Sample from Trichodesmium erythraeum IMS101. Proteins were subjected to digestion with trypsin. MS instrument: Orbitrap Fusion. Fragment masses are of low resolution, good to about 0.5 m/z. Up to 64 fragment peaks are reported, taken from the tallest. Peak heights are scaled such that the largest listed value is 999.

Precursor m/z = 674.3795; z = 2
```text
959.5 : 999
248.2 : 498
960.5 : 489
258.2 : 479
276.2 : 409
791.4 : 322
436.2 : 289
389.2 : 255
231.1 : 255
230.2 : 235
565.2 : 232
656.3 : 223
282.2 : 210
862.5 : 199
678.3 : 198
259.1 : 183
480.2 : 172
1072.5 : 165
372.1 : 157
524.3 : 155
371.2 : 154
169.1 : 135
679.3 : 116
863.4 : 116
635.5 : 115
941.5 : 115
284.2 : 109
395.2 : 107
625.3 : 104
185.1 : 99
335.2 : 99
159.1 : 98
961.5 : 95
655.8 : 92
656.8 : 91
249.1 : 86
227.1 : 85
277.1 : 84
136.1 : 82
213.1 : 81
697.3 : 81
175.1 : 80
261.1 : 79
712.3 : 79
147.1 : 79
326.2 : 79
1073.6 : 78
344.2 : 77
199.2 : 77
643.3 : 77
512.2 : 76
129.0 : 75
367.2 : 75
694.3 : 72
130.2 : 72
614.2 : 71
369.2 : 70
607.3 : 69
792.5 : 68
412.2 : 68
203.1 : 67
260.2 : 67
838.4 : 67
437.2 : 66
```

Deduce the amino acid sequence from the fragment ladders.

Precursor record: m/z 674.3795 | charge 2+ | neutral mass 1346.744 Da.

y ladder (C-terminus first), start = water + proton (19.018):
y1 147.1: +128.1 = K/Q
y3 335.2: +188.1 = a gap that fits G + M, or S + T (order open)
y4 436.2: +101.0 = T
y5 565.2: +129.0 = E
y6 678.3: +113.1 = L/I
y7 791.4: +113.1 = L/I
y8 862.5: +71.1 = A
y9 959.5: +97.0 = P
y10 1072.5: +113.0 = L/I
What is left from the last y ion to MH+: 275.3 = a gap that fits C(+57.02) + D, or F + K/Q, or K/Q + M(+15.99) (order open)

Here is the b series, read from the N-terminus and starting from a proton (1.007):
b2 276.2: +275.2 = a gap that fits C(+57.02) + D, or F + K/Q, or K/Q + M(+15.99) (order open)
b3 389.2: +113.0 = L/I

Reading, N- to C-terminus: {275.2}LPALLET{188.1}(K/Q) (unresolved stretches are given as masses). Leu and Ile weigh the same, so both are written L.

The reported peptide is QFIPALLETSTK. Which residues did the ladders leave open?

275.2 Da is QF, whose residues add up to 275.127.
188.1 Da is ST, whose residues add up to 188.080.
Its calculated mass is 1346.745 Da, and the precursor gives 1346.744.

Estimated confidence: 0.99
Fragment assignments: [(129.0, "y1-H2O"), (147.1, "y1"), (230.2, "y2-H2O"), (231.1, "y2-NH3"), (248.2, "y2 or a2"), (258.2, "b2-H2O"), (276.2, "b2"), (335.2, "y3"), (371.2, "b3-H2O"), (372.1, "b3-NH3"), (389.2, "b3"), (436.2, "y4"), (437.2, "y4 iso1"), (480.2, "y9^2+"), (565.2, "y5"), (678.3, "y6"), (791.4, "y7"), (792.5, "y7 iso1"), (862.5, "y8"), (863.4, "y8 iso1"), (941.5, "y9-H2O"), (959.5, "y9"), (960.5, "y9 iso1"), (1072.5, "y10"), (1073.6, "y10 iso1")]